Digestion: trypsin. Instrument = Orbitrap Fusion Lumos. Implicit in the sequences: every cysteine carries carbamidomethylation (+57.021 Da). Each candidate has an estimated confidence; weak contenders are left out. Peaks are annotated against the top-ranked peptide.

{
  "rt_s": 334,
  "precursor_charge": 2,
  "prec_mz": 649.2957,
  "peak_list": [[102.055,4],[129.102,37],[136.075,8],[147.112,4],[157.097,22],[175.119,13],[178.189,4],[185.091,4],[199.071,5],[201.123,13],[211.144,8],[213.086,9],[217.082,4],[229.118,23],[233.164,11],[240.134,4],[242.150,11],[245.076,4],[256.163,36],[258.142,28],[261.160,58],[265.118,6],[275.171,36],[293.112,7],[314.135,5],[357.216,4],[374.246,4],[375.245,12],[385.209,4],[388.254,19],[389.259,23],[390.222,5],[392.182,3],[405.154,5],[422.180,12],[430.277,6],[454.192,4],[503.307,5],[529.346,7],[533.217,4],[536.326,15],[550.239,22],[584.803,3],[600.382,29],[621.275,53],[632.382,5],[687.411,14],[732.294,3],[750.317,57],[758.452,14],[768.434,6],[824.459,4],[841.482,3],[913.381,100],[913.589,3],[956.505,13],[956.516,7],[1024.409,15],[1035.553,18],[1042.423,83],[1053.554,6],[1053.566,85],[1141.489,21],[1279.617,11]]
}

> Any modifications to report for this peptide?
Negative.

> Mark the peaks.
102.06 is Imm-E | 129.10 is a2 | 136.08 is Imm-Y | 157.10 is b2 | 175.12 is y1 | 201.12 is internal VE-CO | 229.12 is internal VE | 256.16 is b3 | 265.12 is internal EY-CO | 293.11 is internal EY | 385.21 is b4 | 392.18 is internal VEY | 405.15 is y3-NH3 | 422.18 is y3 | 533.22 is y4-NH3 | 550.24 is y4 | 621.28 is y5 | 750.32 is y6 | 913.38 is y7 | 1024.41 is y8-H2O | 1042.42 is y8 | 1141.49 is y9

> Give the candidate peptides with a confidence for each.
GVVEYEAQCSR [0.99]

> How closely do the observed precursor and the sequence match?
Computed m/z 649.2957, giving 0.0 ppm error.

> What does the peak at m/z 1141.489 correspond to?
The ion y9 gives the peak at m/z 1141.489; it corresponds to the last 9 residues (VEYEAQCSR), charge 1+.

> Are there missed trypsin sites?
No missed sites.

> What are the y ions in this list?
y1, y3, y4, y5, y6, y7, y8 and y9.